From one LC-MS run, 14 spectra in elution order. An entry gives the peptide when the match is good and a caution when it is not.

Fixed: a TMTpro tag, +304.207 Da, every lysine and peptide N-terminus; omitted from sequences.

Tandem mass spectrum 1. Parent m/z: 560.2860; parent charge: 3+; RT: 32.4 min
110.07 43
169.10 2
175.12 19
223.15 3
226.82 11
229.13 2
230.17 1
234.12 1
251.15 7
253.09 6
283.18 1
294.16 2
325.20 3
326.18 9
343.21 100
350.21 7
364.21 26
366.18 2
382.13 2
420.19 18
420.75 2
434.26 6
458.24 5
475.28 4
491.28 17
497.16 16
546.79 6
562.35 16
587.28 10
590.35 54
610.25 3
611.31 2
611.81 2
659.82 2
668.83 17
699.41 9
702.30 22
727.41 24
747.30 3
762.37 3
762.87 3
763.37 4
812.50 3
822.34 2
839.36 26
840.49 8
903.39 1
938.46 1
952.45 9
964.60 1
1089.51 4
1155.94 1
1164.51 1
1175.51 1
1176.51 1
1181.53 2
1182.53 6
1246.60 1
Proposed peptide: EGVHLHDEDPAR
Assignment confidence: near certain, 99%
Formula: C65[13C]7H112N20[15N]2O24
Matched peaks:
110.07 43 imm H
169.10 2 internal-PA
175.12 19 y1+
223.15 3 internal-HL-CO
226.82 11 n/a
229.13 2 y2-NH3+
230.17 1 n/a
234.12 1 n/a
251.15 7 internal-HL
253.09 6 internal-HD
283.18 1 n/a
294.16 2 internal-GVH
325.20 3 y3-H2O+
326.18 9 y3-NH3+
343.21 100 y3+
350.21 7 n/a
364.21 26 b4++
366.18 2 internal-LHD
382.13 2 internal-HDE
420.19 18 y7++
420.75 2 b5++
434.26 6 b1+
458.24 5 y4+
475.28 4 n/a
491.28 17 b2+
497.16 16 internal-HDED
546.79 6 b7++
562.35 16 a3+
587.28 10 y5+
590.35 54 b3+
610.25 3 n/a
611.31 2 b8++
611.81 2 b8++ iso1
659.82 2 b9-H2O++
668.83 17 b9++
699.41 9 a4+
702.30 22 y6+
727.41 24 b4+
747.30 3 n/a
762.37 3 n/a
762.87 3 n/a
763.37 4 n/a
812.50 3 a5+
822.34 2 y7-NH3+
839.36 26 y7+
840.49 8 b5+
903.39 1 n/a
938.46 1 n/a
952.45 9 y8+
964.60 1 n/a
1089.51 4 y9+
1155.94 1 n/a
1164.51 1 n/a
1175.51 1 n/a
1176.51 1 n/a
1181.53 2 n/a
1182.53 6 n/a
1246.60 1 n/a

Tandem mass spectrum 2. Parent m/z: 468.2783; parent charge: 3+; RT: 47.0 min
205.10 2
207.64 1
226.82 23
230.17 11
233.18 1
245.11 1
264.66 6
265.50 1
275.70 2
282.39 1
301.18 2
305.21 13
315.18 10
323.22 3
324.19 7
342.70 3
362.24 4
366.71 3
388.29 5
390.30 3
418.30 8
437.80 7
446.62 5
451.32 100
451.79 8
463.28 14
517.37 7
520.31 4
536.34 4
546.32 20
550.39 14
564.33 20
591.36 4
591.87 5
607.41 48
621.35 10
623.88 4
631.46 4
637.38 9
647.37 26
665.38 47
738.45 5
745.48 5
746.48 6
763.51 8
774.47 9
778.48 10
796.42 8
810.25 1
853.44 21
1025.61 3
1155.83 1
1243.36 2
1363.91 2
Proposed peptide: GTTTMGVK
Assignment confidence: near certain, 99%
Formula: C48[13C]14H109N11[15N]4O18S
Matched peaks:
205.10 2 n/a
207.64 1 n/a
226.82 23 n/a
230.17 11 n/a
233.18 1 n/a
245.11 1 n/a
264.66 6 n/a
265.50 1 n/a
275.70 2 y2++
282.39 1 n/a
301.18 2 n/a
305.21 13 whole tag
315.18 10 n/a
323.22 3 n/a
324.19 7 n/a
342.70 3 n/a
362.24 4 b1+
366.71 3 n/a
388.29 5 n/a
390.30 3 n/a
418.30 8 n/a
437.80 7 n/a
446.62 5 n/a
451.32 100 y1+
451.79 8 n/a
463.28 14 b2+
517.37 7 n/a
520.31 4 n/a
536.34 4 a3+
546.32 20 b3-H2O+
550.39 14 y2+
564.33 20 b3+
591.36 4 n/a
591.87 5 n/a
607.41 48 y3+
621.35 10 n/a
623.88 4 n/a
631.46 4 n/a
637.38 9 a4+
647.37 26 b4-H2O+
665.38 47 b4+
738.45 5 y4+
745.48 5 n/a
746.48 6 n/a
763.51 8 n/a
774.47 9 n/a
778.48 10 n/a
796.42 8 b5+
810.25 1 n/a
853.44 21 b6+
1025.61 3 n/a
1155.83 1 n/a
1243.36 2 n/a
1363.91 2 n/a

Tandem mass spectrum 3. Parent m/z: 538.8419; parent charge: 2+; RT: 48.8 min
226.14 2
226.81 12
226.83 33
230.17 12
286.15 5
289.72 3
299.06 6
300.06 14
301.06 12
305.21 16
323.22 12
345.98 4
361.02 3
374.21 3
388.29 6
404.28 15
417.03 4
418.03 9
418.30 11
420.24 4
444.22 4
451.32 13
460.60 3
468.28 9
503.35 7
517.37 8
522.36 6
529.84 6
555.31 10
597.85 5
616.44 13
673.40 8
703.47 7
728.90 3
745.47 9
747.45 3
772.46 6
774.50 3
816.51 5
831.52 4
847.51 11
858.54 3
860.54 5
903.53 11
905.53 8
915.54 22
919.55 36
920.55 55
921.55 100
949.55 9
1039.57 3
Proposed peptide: VVLSAGAR
Assignment confidence: very likely, 90%
Formula: C41[13C]7H86N12[15N]2O13
Matched peaks:
226.14 2 n/a
226.81 12 n/a
226.83 33 n/a
230.17 12 n/a
286.15 5 y3-NH3+
289.72 3 n/a
299.06 6 n/a
300.06 14 n/a
301.06 12 n/a
305.21 16 whole tag
323.22 12 n/a
345.98 4 n/a
361.02 3 n/a
374.21 3 y4+
388.29 6 n/a
404.28 15 b1+
417.03 4 n/a
418.03 9 n/a
418.30 11 n/a
420.24 4 n/a
444.22 4 y5-NH3+
451.32 13 n/a
460.60 3 n/a
468.28 9 n/a
503.35 7 b2+
517.37 8 n/a
522.36 6 n/a
529.84 6 prec-H2O++
555.31 10 n/a
597.85 5 n/a
616.44 13 b3+
673.40 8 y7+
703.47 7 b4+
728.90 3 n/a
745.47 9 n/a
747.45 3 n/a
772.46 6 n/a
774.50 3 b5+
816.51 5 n/a
831.52 4 b6+
847.51 11 n/a
858.54 3 n/a
860.54 5 n/a
903.53 11 n/a
905.53 8 n/a
915.54 22 n/a
919.55 36 n/a
920.55 55 n/a
921.55 100 n/a
949.55 9 n/a
1039.57 3 n/a

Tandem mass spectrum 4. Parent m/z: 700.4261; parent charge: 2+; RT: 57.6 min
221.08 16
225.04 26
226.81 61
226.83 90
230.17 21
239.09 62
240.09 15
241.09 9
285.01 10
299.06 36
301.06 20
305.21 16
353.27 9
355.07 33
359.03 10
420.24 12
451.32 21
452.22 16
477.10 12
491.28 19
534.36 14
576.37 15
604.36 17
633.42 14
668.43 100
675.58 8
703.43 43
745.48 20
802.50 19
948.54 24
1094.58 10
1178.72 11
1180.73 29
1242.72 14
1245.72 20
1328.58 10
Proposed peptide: DALVVM(+15.99)K
Assignment confidence: near certain, 99%
Formula: C50[13C]14H112N10[15N]4O17S
Matched peaks:
221.08 16 n/a
225.04 26 n/a
226.81 61 n/a
226.83 90 n/a
230.17 21 n/a
239.09 62 n/a
240.09 15 n/a
241.09 9 n/a
285.01 10 n/a
299.06 36 n/a
301.06 20 n/a
305.21 16 whole tag
353.27 9 n/a
355.07 33 n/a
359.03 10 n/a
420.24 12 b1+
451.32 21 y1+
452.22 16 n/a
477.10 12 n/a
491.28 19 b2+
534.36 14 y2-CH4SO+
576.37 15 a3+
604.36 17 b3+
633.42 14 y3-CH4SO+
668.43 100 prec-CH4SO++
675.58 8 n/a
703.43 43 b4+
745.48 20 n/a
802.50 19 b5+
948.54 24 n/a
1094.58 10 n/a
1178.72 11 n/a
1180.73 29 n/a
1242.72 14 n/a
1245.72 20 n/a
1328.58 10 n/a

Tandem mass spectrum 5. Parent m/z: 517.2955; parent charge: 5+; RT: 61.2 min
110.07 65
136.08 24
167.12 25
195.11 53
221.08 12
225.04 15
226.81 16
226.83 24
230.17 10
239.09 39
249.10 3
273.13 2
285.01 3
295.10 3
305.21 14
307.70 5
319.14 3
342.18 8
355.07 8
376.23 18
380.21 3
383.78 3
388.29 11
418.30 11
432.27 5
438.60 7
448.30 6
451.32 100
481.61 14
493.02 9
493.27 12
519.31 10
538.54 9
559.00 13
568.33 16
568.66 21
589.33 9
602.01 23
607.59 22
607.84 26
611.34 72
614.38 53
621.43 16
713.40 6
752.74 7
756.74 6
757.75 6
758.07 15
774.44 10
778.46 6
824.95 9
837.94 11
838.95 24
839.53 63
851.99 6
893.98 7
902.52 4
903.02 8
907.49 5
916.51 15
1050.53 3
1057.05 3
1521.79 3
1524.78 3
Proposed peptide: GKTFRDELFEHYK
Assignment confidence: likely, 75%
Matched peaks:
110.07 65 imm H
136.08 24 imm Y
167.12 25 n/a
195.11 53 n/a
221.08 12 n/a
225.04 15 n/a
226.81 16 n/a
226.83 24 n/a
230.17 10 n/a
239.09 39 n/a
249.10 3 n/a
273.13 2 n/a
285.01 3 n/a
295.10 3 n/a
305.21 14 whole tag
307.70 5 y2++
319.14 3 n/a
342.18 8 n/a
355.07 8 n/a
376.23 18 y3++
380.21 3 n/a
383.78 3 n/a
388.29 11 n/a
418.30 11 n/a
432.27 5 n/a
438.60 7 b6+++
448.30 6 b3++
451.32 100 y1+
481.61 14 b7+++
493.02 9 n/a
493.27 12 n/a
519.31 10 b8+++
538.54 9 n/a
559.00 13 n/a
568.33 16 b9+++
568.66 21 b9+++ iso1
589.33 9 n/a
602.01 23 n/a
607.59 22 n/a
607.84 26 n/a
611.34 72 b10+++
614.38 53 y2+
621.43 16 n/a
713.40 6 b7-NH3++
752.74 7 n/a
756.74 6 n/a
757.75 6 n/a
758.07 15 n/a
774.44 10 n/a
778.46 6 b8++
824.95 9 n/a
837.94 11 n/a
838.95 24 n/a
839.53 63 n/a
851.99 6 b9++
893.98 7 n/a
902.52 4 n/a
903.02 8 n/a
907.49 5 n/a
916.51 15 b10++
1050.53 3 n/a
1057.05 3 n/a
1521.79 3 n/a
1524.78 3 n/a

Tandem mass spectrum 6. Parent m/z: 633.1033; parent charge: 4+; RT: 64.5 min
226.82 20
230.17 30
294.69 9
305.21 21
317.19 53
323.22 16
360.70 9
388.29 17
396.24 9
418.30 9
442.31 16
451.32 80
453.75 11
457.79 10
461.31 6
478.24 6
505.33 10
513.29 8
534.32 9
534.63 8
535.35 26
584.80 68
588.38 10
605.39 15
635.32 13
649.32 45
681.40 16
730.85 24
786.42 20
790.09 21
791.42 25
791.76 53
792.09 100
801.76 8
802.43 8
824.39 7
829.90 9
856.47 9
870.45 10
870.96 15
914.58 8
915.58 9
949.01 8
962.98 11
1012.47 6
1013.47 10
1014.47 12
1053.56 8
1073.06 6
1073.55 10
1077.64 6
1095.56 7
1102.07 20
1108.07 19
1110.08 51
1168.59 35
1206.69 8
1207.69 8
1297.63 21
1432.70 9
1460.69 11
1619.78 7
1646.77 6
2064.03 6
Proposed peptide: RGDSVSFDEYWKK
Assignment confidence: near certain, 99%
Formula: C97[13C]21H180N22[15N]6O32
Matched peaks:
226.82 20 n/a
230.17 30 n/a
294.69 9 n/a
305.21 21 whole tag
317.19 53 b3++
323.22 16 n/a
360.70 9 b4++
388.29 17 n/a
396.24 9 n/a
418.30 9 n/a
442.31 16 y2++
451.32 80 y1+
453.75 11 b6++
457.79 10 n/a
461.31 6 n/a
478.24 6 n/a
505.33 10 n/a
513.29 8 n/a
534.32 9 n/a
534.63 8 n/a
535.35 26 y3++
584.80 68 b8++
588.38 10 n/a
605.39 15 n/a
635.32 13 n/a
649.32 45 b9++
681.40 16 y5++
730.85 24 b10++
786.42 20 n/a
790.09 21 n/a
791.42 25 n/a
791.76 53 n/a
792.09 100 n/a
801.76 8 n/a
802.43 8 b5-NH3+
824.39 7 n/a
829.90 9 n/a
856.47 9 n/a
870.45 10 n/a
870.96 15 n/a
914.58 8 n/a
915.58 9 n/a
949.01 8 y10++
962.98 11 n/a
1012.47 6 n/a
1013.47 10 n/a
1014.47 12 n/a
1053.56 8 b7+
1073.06 6 n/a
1073.55 10 n/a
1077.64 6 n/a
1095.56 7 n/a
1102.07 20 n/a
1108.07 19 n/a
1110.08 51 n/a
1168.59 35 b8+
1206.69 8 n/a
1207.69 8 n/a
1297.63 21 b9+
1432.70 9 a10+
1460.69 11 b10+
1619.78 7 n/a
1646.77 6 b11+
2064.03 6 n/a

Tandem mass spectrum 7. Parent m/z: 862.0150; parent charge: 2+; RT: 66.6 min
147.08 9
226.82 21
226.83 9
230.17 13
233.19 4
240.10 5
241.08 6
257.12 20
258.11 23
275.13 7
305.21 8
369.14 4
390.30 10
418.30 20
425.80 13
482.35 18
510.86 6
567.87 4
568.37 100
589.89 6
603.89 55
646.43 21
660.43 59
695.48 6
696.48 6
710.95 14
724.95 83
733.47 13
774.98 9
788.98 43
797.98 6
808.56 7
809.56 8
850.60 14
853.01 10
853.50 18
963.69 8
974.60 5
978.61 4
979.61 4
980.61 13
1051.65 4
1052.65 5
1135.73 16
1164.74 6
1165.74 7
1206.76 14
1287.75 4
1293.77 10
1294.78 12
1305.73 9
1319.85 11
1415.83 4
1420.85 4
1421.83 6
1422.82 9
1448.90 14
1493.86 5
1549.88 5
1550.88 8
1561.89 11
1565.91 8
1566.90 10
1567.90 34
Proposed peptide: IKIGDALEQQ
Assignment confidence: near certain, 99%
Formula: C64[13C]14H133N15[15N]4O23
Matched peaks:
147.08 9 y1+
226.82 21 n/a
226.83 9 n/a
230.17 13 n/a
233.19 4 n/a
240.10 5 n/a
241.08 6 n/a
257.12 20 y2-H2O+
258.11 23 y2-NH3+
275.13 7 y2+
305.21 8 whole tag
369.14 4 n/a
390.30 10 a1+
418.30 20 b1+
425.80 13 n/a
482.35 18 n/a
510.86 6 n/a
567.87 4 n/a
568.37 100 b5++
589.89 6 n/a
603.89 55 b6++
646.43 21 n/a
660.43 59 b7++
695.48 6 n/a
696.48 6 n/a
710.95 14 n/a
724.95 83 b8++
733.47 13 n/a
774.98 9 n/a
788.98 43 b9++
797.98 6 n/a
808.56 7 n/a
809.56 8 n/a
850.60 14 b2+
853.01 10 prec-H2O++
853.50 18 prec-NH3++
963.69 8 n/a
974.60 5 n/a
978.61 4 n/a
979.61 4 n/a
980.61 13 n/a
1051.65 4 n/a
1052.65 5 n/a
1135.73 16 b5+
1164.74 6 n/a
1165.74 7 n/a
1206.76 14 b6+
1287.75 4 n/a
1293.77 10 n/a
1294.78 12 n/a
1305.73 9 y9+
1319.85 11 b7+
1415.83 4 n/a
1420.85 4 n/a
1421.83 6 n/a
1422.82 9 n/a
1448.90 14 b8+
1493.86 5 n/a
1549.88 5 n/a
1550.88 8 n/a
1561.89 11 n/a
1565.91 8 n/a
1566.90 10 n/a
1567.90 34 n/a

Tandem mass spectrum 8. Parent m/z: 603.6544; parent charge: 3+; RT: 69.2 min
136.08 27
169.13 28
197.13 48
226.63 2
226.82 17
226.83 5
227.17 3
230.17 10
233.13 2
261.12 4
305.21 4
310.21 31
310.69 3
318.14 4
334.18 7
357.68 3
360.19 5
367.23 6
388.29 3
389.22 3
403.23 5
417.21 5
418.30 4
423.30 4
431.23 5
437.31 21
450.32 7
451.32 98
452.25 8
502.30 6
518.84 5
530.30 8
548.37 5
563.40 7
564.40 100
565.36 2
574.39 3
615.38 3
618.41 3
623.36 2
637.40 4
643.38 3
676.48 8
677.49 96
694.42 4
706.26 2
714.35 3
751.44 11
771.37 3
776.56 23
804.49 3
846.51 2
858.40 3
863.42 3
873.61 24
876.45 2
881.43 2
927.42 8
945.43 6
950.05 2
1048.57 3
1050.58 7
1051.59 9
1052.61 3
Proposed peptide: M(+15.99)FDGSSIGGWK
Assignment confidence: near certain, 99%
Formula: C69[13C]14H127N15[15N]4O23S
Matched peaks:
136.08 27 n/a
169.13 28 n/a
197.13 48 n/a
226.63 2 n/a
226.82 17 n/a
226.83 5 n/a
227.17 3 n/a
230.17 10 n/a
233.13 2 n/a
261.12 4 n/a
305.21 4 whole tag
310.21 31 n/a
310.69 3 y2-NH3++
318.14 4 n/a
334.18 7 n/a
357.68 3 n/a
360.19 5 n/a
367.23 6 n/a
388.29 3 n/a
389.22 3 n/a
403.23 5 n/a
417.21 5 n/a
418.30 4 n/a
423.30 4 n/a
431.23 5 n/a
437.31 21 n/a
450.32 7 n/a
451.32 98 y1+
452.25 8 b1+
502.30 6 n/a
518.84 5 n/a
530.30 8 n/a
548.37 5 n/a
563.40 7 n/a
564.40 100 n/a
565.36 2 n/a
574.39 3 n/a
615.38 3 n/a
618.41 3 n/a
623.36 2 n/a
637.40 4 y2+
643.38 3 n/a
676.48 8 n/a
677.49 96 n/a
694.42 4 y3+
706.26 2 n/a
714.35 3 b3+
751.44 11 y4+
771.37 3 b4+
776.56 23 n/a
804.49 3 n/a
846.51 2 n/a
858.40 3 b5+
863.42 3 n/a
873.61 24 n/a
876.45 2 n/a
881.43 2 b6-CH4SO+
927.42 8 b6-H2O+
945.43 6 b6+
950.05 2 n/a
1048.57 3 n/a
1050.58 7 n/a
1051.59 9 n/a
1052.61 3 n/a

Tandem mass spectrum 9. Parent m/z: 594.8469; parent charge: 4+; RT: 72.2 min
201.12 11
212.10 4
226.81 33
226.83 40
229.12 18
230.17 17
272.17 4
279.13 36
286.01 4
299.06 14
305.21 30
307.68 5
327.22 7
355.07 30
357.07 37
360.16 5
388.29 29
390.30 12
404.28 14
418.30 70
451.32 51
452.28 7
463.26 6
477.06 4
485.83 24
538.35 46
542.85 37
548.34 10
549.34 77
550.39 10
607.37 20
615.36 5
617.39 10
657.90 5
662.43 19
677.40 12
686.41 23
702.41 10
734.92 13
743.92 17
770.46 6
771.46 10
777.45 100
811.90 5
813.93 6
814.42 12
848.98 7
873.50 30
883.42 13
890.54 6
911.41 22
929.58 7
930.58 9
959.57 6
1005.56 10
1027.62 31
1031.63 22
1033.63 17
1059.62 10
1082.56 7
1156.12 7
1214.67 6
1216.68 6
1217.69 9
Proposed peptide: IMIDLDGTENKSK
Assignment confidence: near certain, 99%
Formula: C85[13C]21H181N19[15N]6O32S
Matched peaks:
201.12 11 internal-ID-CO
212.10 4 n/a
226.81 33 n/a
226.83 40 n/a
229.12 18 internal-ID
230.17 17 n/a
272.17 4 n/a
279.13 36 n/a
286.01 4 n/a
299.06 14 n/a
305.21 30 whole tag
307.68 5 n/a
327.22 7 n/a
355.07 30 n/a
357.07 37 n/a
360.16 5 internal-MID
388.29 29 n/a
390.30 12 a1+
404.28 14 n/a
418.30 70 b1+
451.32 51 y1+
452.28 7 n/a
463.26 6 n/a
477.06 4 n/a
485.83 24 y3++
538.35 46 y2+
542.85 37 y4++
548.34 10 n/a
549.34 77 b2+
550.39 10 n/a
607.37 20 y5++
615.36 5 n/a
617.39 10 n/a
657.90 5 y6++
662.43 19 b3+
677.40 12 y7-H2O++
686.41 23 y7++
702.41 10 n/a
734.92 13 y8-H2O++
743.92 17 y8++
770.46 6 n/a
771.46 10 n/a
777.45 100 b4+
811.90 5 n/a
813.93 6 n/a
814.42 12 n/a
848.98 7 y10-H2O++
873.50 30 n/a
883.42 13 n/a
890.54 6 b5+
911.41 22 n/a
929.58 7 n/a
930.58 9 n/a
959.57 6 n/a
1005.56 10 b6+
1027.62 31 n/a
1031.63 22 n/a
1033.63 17 n/a
1059.62 10 n/a
1082.56 7 n/a
1156.12 7 n/a
1214.67 6 n/a
1216.68 6 n/a
1217.69 9 n/a

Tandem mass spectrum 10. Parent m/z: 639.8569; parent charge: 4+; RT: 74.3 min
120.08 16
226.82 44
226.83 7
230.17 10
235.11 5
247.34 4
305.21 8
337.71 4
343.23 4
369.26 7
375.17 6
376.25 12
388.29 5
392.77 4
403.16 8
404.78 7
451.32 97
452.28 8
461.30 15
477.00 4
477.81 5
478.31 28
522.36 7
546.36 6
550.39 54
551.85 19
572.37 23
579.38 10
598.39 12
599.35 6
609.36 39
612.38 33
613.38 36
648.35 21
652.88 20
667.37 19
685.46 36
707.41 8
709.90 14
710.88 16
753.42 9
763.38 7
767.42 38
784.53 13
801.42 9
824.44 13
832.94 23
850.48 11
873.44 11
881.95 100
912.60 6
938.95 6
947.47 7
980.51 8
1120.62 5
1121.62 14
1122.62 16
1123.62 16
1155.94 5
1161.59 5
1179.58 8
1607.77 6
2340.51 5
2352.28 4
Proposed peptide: KAFFDSNNDDMLVK
Assignment confidence: near certain, 98%
Formula: C96[13C]21H185N21[15N]6O33S
Matched peaks:
120.08 16 imm F
226.82 44 n/a
226.83 7 n/a
230.17 10 n/a
235.11 5 n/a
247.34 4 n/a
305.21 8 whole tag
337.71 4 n/a
343.23 4 n/a
369.26 7 b1++
375.17 6 n/a
376.25 12 n/a
388.29 5 n/a
392.77 4 n/a
403.16 8 n/a
404.78 7 b2++
451.32 97 y1+
452.28 8 n/a
461.30 15 n/a
477.00 4 n/a
477.81 5 n/a
478.31 28 b3++
522.36 7 n/a
546.36 6 n/a
550.39 54 y2+
551.85 19 b4++
572.37 23 n/a
579.38 10 n/a
598.39 12 n/a
599.35 6 n/a
609.36 39 b5++
612.38 33 n/a
613.38 36 n/a
648.35 21 n/a
652.88 20 b6++
667.37 19 n/a
685.46 36 n/a
707.41 8 n/a
709.90 14 b7++
710.88 16 n/a
753.42 9 n/a
763.38 7 n/a
767.42 38 n/a
784.53 13 n/a
801.42 9 n/a
824.44 13 b9++
832.94 23 n/a
850.48 11 n/a
873.44 11 b10-NH3++
881.95 100 b10++
912.60 6 n/a
938.95 6 b11-NH3++
947.47 7 b11++
980.51 8 n/a
1120.62 5 n/a
1121.62 14 n/a
1122.62 16 n/a
1123.62 16 n/a
1155.94 5 n/a
1161.59 5 n/a
1179.58 8 n/a
1607.77 6 n/a
2340.51 5 n/a
2352.28 4 n/a

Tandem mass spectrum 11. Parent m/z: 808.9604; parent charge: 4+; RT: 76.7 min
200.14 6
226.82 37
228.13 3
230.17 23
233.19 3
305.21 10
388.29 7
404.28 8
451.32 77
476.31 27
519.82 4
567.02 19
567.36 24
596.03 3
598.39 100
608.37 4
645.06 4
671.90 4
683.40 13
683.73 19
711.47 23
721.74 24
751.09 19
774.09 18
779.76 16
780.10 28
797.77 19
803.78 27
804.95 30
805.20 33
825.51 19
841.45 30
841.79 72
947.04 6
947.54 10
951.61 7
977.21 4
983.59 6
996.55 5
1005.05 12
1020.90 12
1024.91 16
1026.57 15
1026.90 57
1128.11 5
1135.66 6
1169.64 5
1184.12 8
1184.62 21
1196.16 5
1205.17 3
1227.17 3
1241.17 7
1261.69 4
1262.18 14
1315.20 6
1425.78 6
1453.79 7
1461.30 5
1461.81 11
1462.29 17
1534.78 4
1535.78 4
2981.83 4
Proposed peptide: VKDSLKDSFDDSSANLFK
Assignment confidence: near certain, 99%
Formula: C120[13C]28H238N26[15N]8O44
Matched peaks:
200.14 6 n/a
226.82 37 n/a
228.13 3 n/a
230.17 23 n/a
233.19 3 n/a
305.21 10 whole tag
388.29 7 n/a
404.28 8 b1+
451.32 77 y1+
476.31 27 b3++
519.82 4 b4++
567.02 19 b7+++
567.36 24 b5-H2O++
596.03 3 b8+++
598.39 100 y2+
608.37 4 n/a
645.06 4 b9+++
671.90 4 n/a
683.40 13 b10+++
683.73 19 b10+++ iso1
711.47 23 y3+
721.74 24 b11+++
751.09 19 n/a
774.09 18 n/a
779.76 16 b13+++
780.10 28 b13+++ iso1
797.77 19 n/a
803.78 27 n/a
804.95 30 n/a
805.20 33 n/a
825.51 19 y4+
841.45 30 b15+++
841.79 72 b15+++ iso1
947.04 6 n/a
947.54 10 n/a
951.61 7 b3+
977.21 4 n/a
983.59 6 y6+
996.55 5 n/a
1005.05 12 n/a
1020.90 12 n/a
1024.91 16 n/a
1026.57 15 n/a
1026.90 57 n/a
1128.11 5 n/a
1135.66 6 n/a
1169.64 5 n/a
1184.12 8 n/a
1184.62 21 n/a
1196.16 5 b14-NH3++
1205.17 3 n/a
1227.17 3 n/a
1241.17 7 n/a
1261.69 4 n/a
1262.18 14 n/a
1315.20 6 n/a
1425.78 6 n/a
1453.79 7 n/a
1461.30 5 n/a
1461.81 11 n/a
1462.29 17 n/a
1534.78 4 y11+
1535.78 4 y11+ iso1
2981.83 4 n/a

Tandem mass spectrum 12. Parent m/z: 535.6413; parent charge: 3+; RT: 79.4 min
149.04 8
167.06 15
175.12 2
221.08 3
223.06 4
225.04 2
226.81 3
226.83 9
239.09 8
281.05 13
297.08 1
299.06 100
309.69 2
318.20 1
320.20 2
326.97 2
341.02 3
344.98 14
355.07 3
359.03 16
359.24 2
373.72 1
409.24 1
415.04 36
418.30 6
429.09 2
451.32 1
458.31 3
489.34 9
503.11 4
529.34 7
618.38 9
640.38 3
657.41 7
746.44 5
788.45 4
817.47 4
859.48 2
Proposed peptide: LAEQAMQAVIAR
Assignment confidence: near certain, 99%
Formula: C63[13C]7H122N18[15N]2O20S
Matched peaks:
149.04 8 n/a
167.06 15 n/a
175.12 2 y1+
221.08 3 n/a
223.06 4 n/a
225.04 2 n/a
226.81 3 n/a
226.83 9 n/a
239.09 8 n/a
281.05 13 n/a
297.08 1 n/a
299.06 100 n/a
309.69 2 n/a
318.20 1 n/a
320.20 2 n/a
326.97 2 n/a
341.02 3 n/a
344.98 14 n/a
355.07 3 n/a
359.03 16 n/a
359.24 2 y3+
373.72 1 n/a
409.24 1 n/a
415.04 36 n/a
418.30 6 b1+
429.09 2 n/a
451.32 1 n/a
458.31 3 y4+
489.34 9 b2+
503.11 4 n/a
529.34 7 y5+
618.38 9 b3+
640.38 3 y6-NH3+
657.41 7 y6+
746.44 5 b4+
788.45 4 y7+
817.47 4 b5+
859.48 2 y8+

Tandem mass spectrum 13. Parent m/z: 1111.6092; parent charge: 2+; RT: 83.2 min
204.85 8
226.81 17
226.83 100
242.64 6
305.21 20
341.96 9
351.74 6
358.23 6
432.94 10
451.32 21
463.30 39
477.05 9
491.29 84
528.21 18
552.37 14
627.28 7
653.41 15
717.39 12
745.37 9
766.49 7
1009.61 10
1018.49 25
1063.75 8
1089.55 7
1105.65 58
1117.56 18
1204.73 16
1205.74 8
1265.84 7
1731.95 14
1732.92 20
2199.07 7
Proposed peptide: WPEWDVPGGQLTTK
Assignment confidence: near certain, 99%
Formula: C91[13C]14H158N20[15N]4O28
Matched peaks:
204.85 8 n/a
226.81 17 n/a
226.83 100 n/a
242.64 6 n/a
305.21 20 whole tag
341.96 9 n/a
351.74 6 n/a
358.23 6 n/a
432.94 10 n/a
451.32 21 y1+
463.30 39 a1+
477.05 9 n/a
491.29 84 b1+
528.21 18 internal-PEWD
552.37 14 y2+
627.28 7 internal-PEWDV
653.41 15 y3+
717.39 12 b3+
745.37 9 n/a
766.49 7 y4+
1009.61 10 n/a
1018.49 25 b5+
1063.75 8 n/a
1089.55 7 n/a
1105.65 58 y8+
1117.56 18 b6+
1204.73 16 y9+
1205.74 8 n/a
1265.84 7 n/a
1731.95 14 y13+
1732.92 20 n/a
2199.07 7 n/a

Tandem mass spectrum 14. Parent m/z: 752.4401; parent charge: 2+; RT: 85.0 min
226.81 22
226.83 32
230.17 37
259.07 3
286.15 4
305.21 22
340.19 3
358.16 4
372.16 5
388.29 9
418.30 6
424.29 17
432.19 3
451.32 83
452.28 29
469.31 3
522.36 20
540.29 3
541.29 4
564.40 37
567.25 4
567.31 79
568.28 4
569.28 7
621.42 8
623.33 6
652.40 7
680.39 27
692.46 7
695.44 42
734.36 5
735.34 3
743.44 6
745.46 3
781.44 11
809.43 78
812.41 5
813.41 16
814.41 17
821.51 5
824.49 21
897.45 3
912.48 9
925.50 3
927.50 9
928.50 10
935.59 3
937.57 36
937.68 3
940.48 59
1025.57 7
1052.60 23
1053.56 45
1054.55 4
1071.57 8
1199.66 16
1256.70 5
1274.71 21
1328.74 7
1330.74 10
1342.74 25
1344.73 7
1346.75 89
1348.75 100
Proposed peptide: FDLEMLK
Assignment confidence: near certain, 99%
Formula: C57[13C]14H116N10[15N]4O18S
Matched peaks:
226.81 22 n/a
226.83 32 n/a
230.17 37 n/a
259.07 3 n/a
286.15 4 n/a
305.21 22 whole tag
340.19 3 n/a
358.16 4 internal-DLE
372.16 5 n/a
388.29 9 n/a
418.30 6 n/a
424.29 17 a1+
432.19 3 n/a
451.32 83 y1+
452.28 29 b1+
469.31 3 n/a
522.36 20 n/a
540.29 3 n/a
541.29 4 n/a
564.40 37 y2+
567.25 4 n/a
567.31 79 b2+
568.28 4 n/a
569.28 7 n/a
621.42 8 n/a
623.33 6 n/a
652.40 7 a3+
680.39 27 b3+
692.46 7 n/a
695.44 42 y3+
734.36 5 n/a
735.34 3 n/a
743.44 6 prec-H2O++
745.46 3 n/a
781.44 11 a4+
809.43 78 b4+
812.41 5 n/a
813.41 16 n/a
814.41 17 n/a
821.51 5 n/a
824.49 21 y4+
897.45 3 n/a
912.48 9 a5+
925.50 3 n/a
927.50 9 n/a
928.50 10 n/a
935.59 3 n/a
937.57 36 y5+
937.68 3 n/a
940.48 59 b5+
1025.57 7 a6+
1052.60 23 y6+
1053.56 45 b6+
1054.55 4 n/a
1071.57 8 n/a
1199.66 16 n/a
1256.70 5 n/a
1274.71 21 n/a
1328.74 7 n/a
1330.74 10 n/a
1342.74 25 n/a
1344.73 7 n/a
1346.75 89 n/a
1348.75 100 n/a

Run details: Peptides were generated by digestion with trypsin. Which instrument? Orbitrap Fusion Lumos.